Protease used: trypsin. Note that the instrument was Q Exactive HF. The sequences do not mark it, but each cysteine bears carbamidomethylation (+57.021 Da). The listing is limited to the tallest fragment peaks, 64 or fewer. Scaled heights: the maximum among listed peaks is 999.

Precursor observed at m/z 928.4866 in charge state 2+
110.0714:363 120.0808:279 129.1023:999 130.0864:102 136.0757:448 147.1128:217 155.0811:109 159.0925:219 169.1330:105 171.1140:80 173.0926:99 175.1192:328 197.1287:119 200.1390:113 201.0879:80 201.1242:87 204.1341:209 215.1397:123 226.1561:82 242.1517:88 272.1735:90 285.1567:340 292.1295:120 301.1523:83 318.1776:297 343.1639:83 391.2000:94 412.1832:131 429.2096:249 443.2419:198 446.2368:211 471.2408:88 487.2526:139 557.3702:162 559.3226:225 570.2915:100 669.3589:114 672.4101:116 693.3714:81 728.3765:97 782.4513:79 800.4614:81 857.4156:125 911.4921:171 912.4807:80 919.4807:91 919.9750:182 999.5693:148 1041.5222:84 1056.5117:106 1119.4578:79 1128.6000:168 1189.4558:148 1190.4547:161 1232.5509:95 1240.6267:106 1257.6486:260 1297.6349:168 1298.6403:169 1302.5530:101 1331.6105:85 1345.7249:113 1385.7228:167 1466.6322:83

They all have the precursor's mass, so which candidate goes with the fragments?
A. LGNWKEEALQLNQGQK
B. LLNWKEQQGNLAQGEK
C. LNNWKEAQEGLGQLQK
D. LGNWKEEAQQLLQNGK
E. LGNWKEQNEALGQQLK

Result: D, LGNWKEEAQQLLQNGK. Matches among the b and y ions: 12 for A, 2 for B, 1 for C, 19 for D and 9 for E.

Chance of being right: 99%
Peak identities:
| m/z | ion |
|---|---|
| 147.1128 | y1 |
| 204.1341 | y2 |
| 318.1776 | y3 |
| 446.2368 | y4 |
| 559.3226 | y5 |
| 672.4101 | y6 |
| 800.4614 | y7 |
| 999.5693 | y9 |
| 1128.6000 | y10 |
| 1257.6486 | y11 |
| 1385.7228 | y12 |
| 693.3714 | y12²⁺ |
| 171.1140 | b2 |
| 285.1567 | b3 |
| 471.2408 | b4 |
| 728.3765 | b6 |
| 857.4156 | b7 |
| 1056.5117 | b9 |
| 1297.6349 | b11 |
| 129.1023 | y1-H2O |
| 130.0864 | y1-NH3 |
| 301.1523 | y3-NH3 |
| 429.2096 | y4-NH3 |
| 911.4921 | y8-NH3 |
| 1240.6267 | y11-NH3 |
| 443.2419 | a4 |
| 919.4807 | prec-H2O²⁺ |
| 919.9750 | prec-NH3²⁺ |
| 173.0926 | internal EA-CO |
| 201.0879 | internal EA |
| 242.1517 | internal QL |
| 159.0925 | immonium W |
| 1298.6403 | b11 13C |